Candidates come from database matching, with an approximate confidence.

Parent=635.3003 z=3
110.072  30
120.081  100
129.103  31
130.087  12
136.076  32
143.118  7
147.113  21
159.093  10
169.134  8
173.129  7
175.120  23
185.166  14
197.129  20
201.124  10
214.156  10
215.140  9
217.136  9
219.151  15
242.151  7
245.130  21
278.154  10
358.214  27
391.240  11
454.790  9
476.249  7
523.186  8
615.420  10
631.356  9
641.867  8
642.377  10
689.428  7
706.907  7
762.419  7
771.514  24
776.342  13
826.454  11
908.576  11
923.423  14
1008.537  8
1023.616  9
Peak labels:
175.120 → y1
476.249 → y4
776.342 → y7
923.423 → y8
185.166 → a2
523.186 → int(PYM(+15.99)D)
120.081 → immonium F
136.076 → immonium Y
Likeliest peptide: VLPYM(+15.99)DFVFGNETEAR, probable
Modified residues: oxidation on M5; Formula: C86H126N20O27S; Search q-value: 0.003; Observed mass: 1902.879 Da

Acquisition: Peptides were produced with trypsin as the protease. How were the ions fragmented? By HCD.